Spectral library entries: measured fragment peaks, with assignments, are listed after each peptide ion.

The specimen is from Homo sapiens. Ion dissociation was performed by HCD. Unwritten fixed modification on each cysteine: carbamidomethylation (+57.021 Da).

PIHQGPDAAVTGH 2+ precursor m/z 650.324
BEGIN PEAKS
129.10=0.09
130.09=0.08
138.07=0.05 "y1-H2O"
147.11=0.06
155.09=0.05
156.08=0.76 "y1"
158.12=0.24
175.12=0.10
178.10=0.12
183.15=0.11 "a2"
188.13=0.08
195.09=0.09 "y2-H2O"
213.10=0.38 "y2"
219.17=0.11
223.16=0.08 "internal IH-CO"
249.10=0.10
251.15=0.13 "internal IH"
266.12=0.25 "internal HQ"
279.15=0.11
314.15=0.47 "y3"
319.18=0.05
348.20=0.25 "b3"
365.23=0.07
375.25=0.06
407.20=0.15
413.21=0.14 "y4"
452.18=0.05
467.72=0.04 "y10-H2O²⁺"
468.69=0.09
476.26=0.12 "b4"
484.25=0.07 "y5"
523.22=0.07
527.73=0.08
533.29=0.08 "b5"
535.23=0.05
545.26=0.60 "y11²⁺"
555.29=0.16 "y6"
604.28=0.04
606.79=0.15
612.30=1.00
636.85=0.09
641.32=0.06 "precursor-H2O²⁺"
641.82=0.08 "precursor-NH3²⁺"
642.32=0.08 "precursor-NH3²⁺ M+1"
677.30=0.05
745.37=0.05 "b7"
748.37=0.05
767.37=0.12 "y8"
776.37=0.14
806.38=0.05 "y9-H2O"
816.40=0.07 "b8"
824.39=0.48 "y9"
859.42=0.04
887.44=0.15 "b9"
905.41=0.09
934.44=0.17 "y10-H2O"
935.43=0.30 "y10-NH3"
952.45=0.08 "y10"
986.51=0.13 "b10"
1069.54=0.06 "b11-H2O"
1087.56=0.07 "b11"
1089.52=0.12 "y11"
1127.55=0.06 "b12-NH3"
1144.57=0.13 "b12"
END PEAKS
How sure: 99%